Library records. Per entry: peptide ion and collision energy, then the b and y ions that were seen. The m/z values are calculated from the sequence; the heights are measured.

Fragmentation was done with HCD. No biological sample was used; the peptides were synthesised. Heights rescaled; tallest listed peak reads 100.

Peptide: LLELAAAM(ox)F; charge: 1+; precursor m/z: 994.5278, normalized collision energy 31
682.413:21 <b7>
639.317:6 <y6>
611.376:35 <b6>
540.339:28 <b5>
526.233:8 <y5>
469.302:25 <b4>
455.196:19 <y4>
384.159:33 <y3>
356.218:100 <b3>
313.122:72 <y2>
227.175:45 <b2>

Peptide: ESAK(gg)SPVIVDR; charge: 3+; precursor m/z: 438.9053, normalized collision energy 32
813.410:3 <b7>
785.452:9 <y7>
714.342:3 <b6>
698.420:19 <y6>
601.367:23 <y5>
514.298:14 <y8²⁺>
502.298:100 <y4>
389.214:44 <y3>
349.713:5 <y6²⁺>
290.146:13 <y2>
251.653:5 <y4²⁺>
175.119:34 <y1>

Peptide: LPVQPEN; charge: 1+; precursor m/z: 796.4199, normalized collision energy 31
683.336:15 <y6>
664.366:11 <b6>
487.215:13 <y4>
438.271:98 <b4>
359.156:100 <y3>
310.213:32 <b3>
262.103:12 <y2>
211.144:30 <b2>
133.061:3 <y1>

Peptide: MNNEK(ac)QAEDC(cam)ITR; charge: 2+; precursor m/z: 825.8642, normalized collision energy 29
1405.638:11 <y11>
1291.595:18 <y10>
1162.552:61 <y9>
992.447:82 <y8>
864.388:100 <y7>
858.377:4 <b7>
793.351:48 <y6>
787.340:5 <b6>
760.344:3 <y12²⁺>
703.322:4 <y11²⁺>
664.308:36 <y5>
659.282:13 <b5>
646.301:2 <y10²⁺>
581.780:8 <y9²⁺>
549.281:33 <y4>
489.176:22 <b4>
397.179:3 <y6²⁺>
389.251:8 <y3>
360.134:16 <b3>
276.167:23 <y2>
246.091:32 <b2>
175.119:13 <y1>

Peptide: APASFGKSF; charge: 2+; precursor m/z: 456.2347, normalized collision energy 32
840.425:13 <y8>
746.383:3 <b8>
743.372:84 <y7>
672.335:77 <y6>
585.303:32 <y5>
438.235:41 <y4>
420.716:98 <y8²⁺>
381.213:17 <y3>
327.166:8 <b4>
253.118:27 <y2>
240.134:21 <b3>
169.097:100 <b2>
166.086:51 <y1>

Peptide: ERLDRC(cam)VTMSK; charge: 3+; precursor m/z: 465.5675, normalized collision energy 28
725.332:3 <y6>
624.795:100 <b10²⁺>
581.279:71 <b9²⁺>
565.301:3 <y5>
555.276:7 <y9²⁺>
515.759:55 <b8²⁺>
514.262:14 <b4>
498.734:5 <y8²⁺>
466.233:90 <y4>
465.235:15 <b7²⁺>
441.220:13 <y7²⁺>
415.701:4 <b6²⁺>
365.185:4 <y3>
335.685:8 <b5²⁺>
286.151:3 <b2>
234.145:24 <y2>
147.113:28 <y1>

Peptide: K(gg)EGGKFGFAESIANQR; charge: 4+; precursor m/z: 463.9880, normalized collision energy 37
1036.521:3 <b9>
965.484:4 <b8>
818.416:4 <b7>
817.416:2 <y7>
761.394:5 <b6>
688.374:12 <y6>
614.326:5 <b5>
601.342:8 <y5>
518.764:3 <b9²⁺>
488.258:100 <y4>
486.231:1 <b4>
483.246:2 <b8²⁺>
417.220:43 <y3>
372.188:2 <b2>
303.178:11 <y2>
244.632:1 <y4²⁺>
175.119:13 <y1>

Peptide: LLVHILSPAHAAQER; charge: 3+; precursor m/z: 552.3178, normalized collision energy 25
1079.559:18 <y10>
944.593:36 <b9>
879.443:9 <y8>
776.503:14 <b7>
714.889:59 <y13²⁺>
711.353:18 <y6>
689.471:9 <b6>
665.355:100 <y12²⁺>
596.825:95 <y11²⁺>
576.848:32 <b11²⁺>
576.387:27 <b5>
574.294:77 <y5>
541.329:55 <b10²⁺>
540.283:95 <y10²⁺>
503.257:41 <y4>
483.741:41 <y9²⁺>
463.303:36 <b4>
440.225:45 <y8²⁺>
432.220:5 <y3>
356.180:59 <y6²⁺>
326.244:9 <b3>
227.175:59 <b2>
175.119:9 <y1>

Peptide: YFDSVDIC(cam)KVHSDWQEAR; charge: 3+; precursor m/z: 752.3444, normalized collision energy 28
1255.618:2 <y10>
1127.523:5 <y9>
1046.481:19 <y17²⁺>
1028.454:15 <y8>
1005.439:2 <b16²⁺>
972.947:100 <y16²⁺>
915.434:34 <y15²⁺>
891.396:13 <y7>
871.918:19 <y14²⁺>
822.383:37 <y13²⁺>
804.363:4 <y6>
783.848:2 <b13²⁺>
764.870:16 <y12²⁺>
727.293:2 <b6>
708.328:12 <y11²⁺>
689.337:9 <y5>
682.819:2 <b11²⁺>
628.313:2 <y10²⁺>
514.731:5 <y8²⁺>
513.198:4 <b4>
426.166:12 <b3>
311.139:17 <b2>
246.156:7 <y2>

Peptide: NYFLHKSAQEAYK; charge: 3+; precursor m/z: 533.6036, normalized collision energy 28
1289.627:6 <b11>
961.489:10 <b8>
924.479:5 <y8>
890.452:10 <b7>
803.420:4 <b6>
796.384:100 <y7>
742.880:86 <y12²⁺>
726.849:8 <b12²⁺>
709.352:87 <y6>
661.349:24 <y11²⁺>
638.314:80 <y5>
609.799:22 <b10²⁺>
587.814:31 <y10²⁺>
545.277:24 <b9²⁺>
538.266:7 <b4>
531.272:14 <y9²⁺>
510.256:75 <y4>
481.248:36 <b8²⁺>
462.743:3 <y8²⁺>
445.730:23 <b7²⁺>
402.214:23 <b6²⁺>
381.213:49 <y3>
355.179:3 <y6²⁺>
319.661:11 <y5²⁺>
310.176:52 <y2>
147.113:60 <y1>

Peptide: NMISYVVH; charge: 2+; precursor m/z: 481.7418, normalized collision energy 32
717.393:31 <y6>
604.309:58 <y5>
517.277:12 <y4>
359.175:17 <b3>
354.214:14 <y3>
255.145:65 <y2>
246.091:38 <b2>
156.077:100 <y1>

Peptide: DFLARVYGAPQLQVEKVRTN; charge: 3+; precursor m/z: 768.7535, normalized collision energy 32
1331.711:5 <b12>
1218.627:24 <b11>
1214.685:5 <y10>
1086.627:20 <y9>
1021.579:4 <y18²⁺>
993.515:100 <b9>
973.543:31 <y8>
922.478:20 <b8>
865.457:14 <b7>
845.484:46 <y7>
779.922:4 <b14²⁺>
746.416:51 <y6>
702.393:5 <b6>
666.359:8 <b12²⁺>
656.373:31 <y11²⁺>
617.373:20 <y5>
609.817:8 <b11²⁺>
603.325:6 <b5>
545.788:5 <b10²⁺>
543.817:11 <y9²⁺>
497.261:10 <b9²⁺>
489.278:15 <y4>
487.275:8 <y8²⁺>
461.743:4 <b8²⁺>
423.246:5 <y7²⁺>
390.210:11 <y3>
376.187:3 <b3>
373.711:4 <y6²⁺>
309.190:5 <y5²⁺>
263.103:15 <b2>
133.061:23 <y1>

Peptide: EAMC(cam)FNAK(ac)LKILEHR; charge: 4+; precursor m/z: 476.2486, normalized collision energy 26
795.484:5 <y6>
785.930:24 <y12²⁺>
705.914:62 <y11²⁺>
667.389:24 <y5>
632.380:90 <y10²⁺>
575.359:84 <y9²⁺>
567.969:15 <y13³⁺>
554.305:28 <y4>
539.840:34 <y8²⁺>
524.289:100 <y12³⁺>
492.158:5 <b4>
470.945:42 <y11³⁺>
454.787:20 <y7²⁺>
441.220:15 <y3>
421.923:7 <y10³⁺>
398.245:5 <y6²⁺>
383.908:6 <y9³⁺>
360.229:3 <y8³⁺>
334.198:3 <y5²⁺>
312.178:30 <y2>
277.656:3 <y4²⁺>
201.087:9 <b2>
175.119:12 <y1>

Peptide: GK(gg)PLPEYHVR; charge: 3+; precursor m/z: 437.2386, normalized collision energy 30
913.489:4 <y7>
800.405:100 <y6>
736.399:1 <b6>
703.352:11 <y5>
574.310:19 <y4>
510.303:2 <b4>
505.775:7 <y8²⁺>
457.248:6 <y7²⁺>
411.246:7 <y3>
400.706:66 <y6²⁺>
300.167:12 <b2>
287.658:4 <y4²⁺>
274.187:3 <y2>
206.127:2 <y3²⁺>
175.119:4 <y1>